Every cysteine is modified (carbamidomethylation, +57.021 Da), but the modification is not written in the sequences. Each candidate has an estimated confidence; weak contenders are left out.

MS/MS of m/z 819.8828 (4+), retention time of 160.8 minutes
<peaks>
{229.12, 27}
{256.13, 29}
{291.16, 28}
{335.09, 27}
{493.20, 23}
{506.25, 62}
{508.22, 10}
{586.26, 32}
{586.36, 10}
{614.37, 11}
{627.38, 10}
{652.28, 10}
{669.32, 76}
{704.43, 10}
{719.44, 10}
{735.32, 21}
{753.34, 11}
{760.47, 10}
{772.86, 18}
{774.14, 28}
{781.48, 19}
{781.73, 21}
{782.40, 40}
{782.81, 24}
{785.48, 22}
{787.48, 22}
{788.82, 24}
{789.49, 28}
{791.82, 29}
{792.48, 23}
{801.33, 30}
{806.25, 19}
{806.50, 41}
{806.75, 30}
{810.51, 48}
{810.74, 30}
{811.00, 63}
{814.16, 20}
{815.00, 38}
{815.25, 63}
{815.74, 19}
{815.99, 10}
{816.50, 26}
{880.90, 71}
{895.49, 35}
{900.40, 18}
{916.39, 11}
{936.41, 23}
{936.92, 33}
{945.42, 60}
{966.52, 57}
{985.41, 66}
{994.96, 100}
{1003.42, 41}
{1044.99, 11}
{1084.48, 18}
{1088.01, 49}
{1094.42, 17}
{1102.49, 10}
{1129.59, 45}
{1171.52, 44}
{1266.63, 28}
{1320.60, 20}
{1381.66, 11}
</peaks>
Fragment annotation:
y3 +GSK	291.16
y5 +SQ	506.25
y6 +Y	669.32
y7 +L	782.40
y8 +L	895.49
y9 +A	966.52
y10 +Y	1129.59
y11 +H	1266.63
y12 +D	1381.66
y13++ +Y	772.86
y15++ +TD	880.90
y16++ +E	945.42
y17++ +V	994.96
y19++ +SV	1088.01
b4	508.22
b6 +GS	652.28
b7 +T	753.34
b8 +Y	916.39
b9 +S	1003.42
b10 +V	1102.49
y16-H2O++	936.41
y16-NH3++	936.92
b7-H2O	735.32
b9-H2O	985.41
b9-H2O++	493.20
b10-H2O	1084.48
b11-H2O	1171.52
b11-H2O++	586.26
internal VE	229.12
Candidates, best first:
- SPHWGSTYSVSVVETDYDHYALLYSQGSK, 99%
Modifications: none
Elemental formula: C148H210N36O49
Theoretical neutral mass: 3275.5047 Da
Precursor mass error: -0.8 ppm
Cleavages seen: 19 of 28
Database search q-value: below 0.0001
Species: Macaca mulatta
Residues whose order the peaks leave open: S1-W4, G5-S6, S11-V12, T15-D16, S25-Q26, G27-K29

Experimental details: Species listed for the study: Macaca mulatta and Rattus norvegicus. The study develops an antibody-free, single-shot LC-MS/MS method to profile phosphorylation across the whole heat-stable tau protein, first in young versus aged rat frontal cortex and then in rhesus macaque prefrontal cortex. Macaques of different ages, young (<18 years) and aged (>18 years), including an aged animal with known low tau phosphorylation, were analysed. Each sample was run as total lysate and after TiO2 phosphopeptide enrichment, using either DTT or TCEP reduction. The sample: material: dorsolateral prefrontal cortex; time: 25.3 years of age; age group: aged; extract: heat-stable fraction, total lysate (unenriched). Proteolysis: trypsin. Tandem mass spectra were obtained on Q Exactive.